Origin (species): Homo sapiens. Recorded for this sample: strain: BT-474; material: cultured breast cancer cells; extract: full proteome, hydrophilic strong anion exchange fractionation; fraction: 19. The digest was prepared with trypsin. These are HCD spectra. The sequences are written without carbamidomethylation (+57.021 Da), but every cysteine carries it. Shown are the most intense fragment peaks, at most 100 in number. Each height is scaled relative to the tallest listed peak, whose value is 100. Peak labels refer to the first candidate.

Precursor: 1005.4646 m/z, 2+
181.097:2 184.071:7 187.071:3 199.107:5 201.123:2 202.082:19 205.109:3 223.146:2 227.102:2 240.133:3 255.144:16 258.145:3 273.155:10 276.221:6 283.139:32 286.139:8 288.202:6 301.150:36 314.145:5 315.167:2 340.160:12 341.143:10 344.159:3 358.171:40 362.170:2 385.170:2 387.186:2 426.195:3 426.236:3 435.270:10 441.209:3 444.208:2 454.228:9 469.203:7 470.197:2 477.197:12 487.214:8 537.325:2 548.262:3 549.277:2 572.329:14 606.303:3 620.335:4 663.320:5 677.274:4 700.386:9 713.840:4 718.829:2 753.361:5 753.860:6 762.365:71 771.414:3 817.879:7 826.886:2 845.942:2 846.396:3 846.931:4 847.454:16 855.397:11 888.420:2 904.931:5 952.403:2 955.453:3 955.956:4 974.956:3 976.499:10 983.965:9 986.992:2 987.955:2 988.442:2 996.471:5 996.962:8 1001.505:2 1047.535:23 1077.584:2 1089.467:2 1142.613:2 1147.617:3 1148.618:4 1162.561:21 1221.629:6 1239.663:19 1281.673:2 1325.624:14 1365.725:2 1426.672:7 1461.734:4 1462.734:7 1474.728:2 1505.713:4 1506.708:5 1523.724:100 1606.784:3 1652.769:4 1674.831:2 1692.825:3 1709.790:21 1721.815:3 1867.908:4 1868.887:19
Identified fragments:
  181.10 int PT-H2O
  184.07 b2-H2O
  187.07 int GE
  199.11 int PT
  201.12 int TV
  202.08 b2
  227.10 int EP
  240.13 int TVG-H2O
  258.15 int TVG
  273.16 a3
  283.14 b3-H2O
  286.14 int VGE
  288.20 y2
  301.15 b3
  340.16 b4-H2O
  344.16 int PTY-H2O
  358.17 b4
  362.17 int PTY
  385.17 int GEPT
  387.19 int TVGE
  435.27 y3
  469.20 b5-H2O
  477.20 int PTYD
  487.21 b5
  572.33 y4
  663.32 y10^2
  677.27 int PTYDAE
  700.39 y5
  713.84 y11^2
  753.36 y12-H2O^2
  753.86 y12-NH3^2
  762.37 y12^2
  817.88 y13-H2O^2
  826.89 y13^2
  846.40 y14-H2O^2
  847.45 y6
  855.40 y14^2
  904.93 y15^2
  955.45 y16^2
  955.96 y16^2+i
  976.50 y7
  996.47 precursor-H2O^2
  996.96 precursor-NH3^2
  1047.54 y8
  1162.56 y9
  1325.62 y10
  1426.67 y11
  1505.71 y12-H2O
  1506.71 y12-NH3
  1523.72 y12
  1652.77 y13
  1709.79 y14
Shortlist:
  [Carbamyl]-GTVGEPTYDAEFQHFLR (0.99)
Molecular formula: C90H128N24O29
Monoisotopic mass: 2008.9279 Da
Explained intensity: 76%
Cleavages seen: 15 of 16
Precursor neutral mass: 2008.915 Da